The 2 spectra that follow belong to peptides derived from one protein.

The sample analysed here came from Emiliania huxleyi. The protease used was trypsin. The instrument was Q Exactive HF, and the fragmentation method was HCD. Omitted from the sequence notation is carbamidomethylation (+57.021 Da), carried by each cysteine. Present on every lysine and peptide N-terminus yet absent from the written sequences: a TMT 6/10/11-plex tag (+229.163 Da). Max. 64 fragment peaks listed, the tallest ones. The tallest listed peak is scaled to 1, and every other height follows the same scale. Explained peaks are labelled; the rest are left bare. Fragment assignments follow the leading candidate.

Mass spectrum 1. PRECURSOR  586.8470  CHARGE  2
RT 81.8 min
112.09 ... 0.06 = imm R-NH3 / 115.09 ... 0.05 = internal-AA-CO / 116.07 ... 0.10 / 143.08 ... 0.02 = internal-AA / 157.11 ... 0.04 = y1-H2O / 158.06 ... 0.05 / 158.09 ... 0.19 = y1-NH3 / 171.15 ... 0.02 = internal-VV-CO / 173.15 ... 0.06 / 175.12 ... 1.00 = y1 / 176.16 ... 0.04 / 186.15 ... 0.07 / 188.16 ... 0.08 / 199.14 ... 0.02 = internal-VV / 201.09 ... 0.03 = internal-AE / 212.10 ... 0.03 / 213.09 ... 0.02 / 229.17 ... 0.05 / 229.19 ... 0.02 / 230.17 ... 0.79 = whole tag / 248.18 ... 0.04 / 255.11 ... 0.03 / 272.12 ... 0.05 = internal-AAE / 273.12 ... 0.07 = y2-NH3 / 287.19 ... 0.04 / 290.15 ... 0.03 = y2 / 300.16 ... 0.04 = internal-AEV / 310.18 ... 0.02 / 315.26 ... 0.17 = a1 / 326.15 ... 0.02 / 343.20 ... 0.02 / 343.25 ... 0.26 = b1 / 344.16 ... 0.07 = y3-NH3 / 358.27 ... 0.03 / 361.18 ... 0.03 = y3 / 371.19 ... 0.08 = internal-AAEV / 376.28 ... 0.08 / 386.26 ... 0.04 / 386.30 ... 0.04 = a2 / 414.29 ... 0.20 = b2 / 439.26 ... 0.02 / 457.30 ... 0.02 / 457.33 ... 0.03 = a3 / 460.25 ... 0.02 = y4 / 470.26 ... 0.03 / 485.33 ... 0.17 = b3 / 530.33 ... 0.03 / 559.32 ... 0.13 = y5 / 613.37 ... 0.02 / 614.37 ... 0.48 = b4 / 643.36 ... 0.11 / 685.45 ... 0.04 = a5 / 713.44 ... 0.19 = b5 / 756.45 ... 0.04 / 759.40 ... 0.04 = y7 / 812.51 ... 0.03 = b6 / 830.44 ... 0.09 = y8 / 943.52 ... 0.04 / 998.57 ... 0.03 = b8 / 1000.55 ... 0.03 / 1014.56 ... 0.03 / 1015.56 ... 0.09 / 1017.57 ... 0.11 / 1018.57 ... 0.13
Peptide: LAAEVVADR [secure, 99%]
Probable second peptide in the scan: GVAGELIER, 2+, precursor 586.85. Ions: b2 386.26, b3 457.30, y4 530.33, b5 643.36, b6 756.45

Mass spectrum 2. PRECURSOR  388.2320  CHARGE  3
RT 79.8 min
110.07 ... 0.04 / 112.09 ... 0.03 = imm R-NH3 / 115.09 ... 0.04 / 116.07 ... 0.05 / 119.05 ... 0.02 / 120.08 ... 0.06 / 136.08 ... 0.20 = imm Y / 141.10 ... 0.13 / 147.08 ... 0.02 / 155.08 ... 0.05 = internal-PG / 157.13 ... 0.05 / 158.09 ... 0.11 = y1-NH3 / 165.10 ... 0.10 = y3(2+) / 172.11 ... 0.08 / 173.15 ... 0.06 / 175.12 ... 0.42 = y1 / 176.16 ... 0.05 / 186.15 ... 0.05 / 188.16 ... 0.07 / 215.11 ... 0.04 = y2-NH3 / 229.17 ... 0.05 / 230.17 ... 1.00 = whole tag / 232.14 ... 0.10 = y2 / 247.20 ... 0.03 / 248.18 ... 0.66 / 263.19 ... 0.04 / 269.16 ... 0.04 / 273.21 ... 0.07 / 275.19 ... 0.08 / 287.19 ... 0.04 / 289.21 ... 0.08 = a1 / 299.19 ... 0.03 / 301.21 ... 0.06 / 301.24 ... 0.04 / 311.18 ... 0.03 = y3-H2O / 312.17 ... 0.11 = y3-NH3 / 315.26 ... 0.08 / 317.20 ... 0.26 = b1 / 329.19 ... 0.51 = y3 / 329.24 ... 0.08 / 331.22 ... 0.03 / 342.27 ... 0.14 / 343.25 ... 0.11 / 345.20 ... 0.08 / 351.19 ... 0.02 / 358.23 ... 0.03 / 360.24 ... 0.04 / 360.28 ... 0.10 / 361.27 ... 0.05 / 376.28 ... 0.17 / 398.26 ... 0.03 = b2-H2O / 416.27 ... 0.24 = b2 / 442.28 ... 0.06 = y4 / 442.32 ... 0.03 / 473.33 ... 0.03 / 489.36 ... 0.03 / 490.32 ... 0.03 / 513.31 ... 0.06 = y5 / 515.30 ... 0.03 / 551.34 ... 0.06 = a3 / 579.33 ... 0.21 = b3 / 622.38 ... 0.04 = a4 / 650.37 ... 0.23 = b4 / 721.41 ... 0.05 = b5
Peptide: SVYAAIPGR [secure, 99%]

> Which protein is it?
Amine oxidase (EHUX00137_LOCUS34661, A0A7S3WW15).

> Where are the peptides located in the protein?
SVYAAIPGR (496-504), LAAEVVADR (542-550).

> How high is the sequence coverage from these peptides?
18 of the 626 residues, or 3%.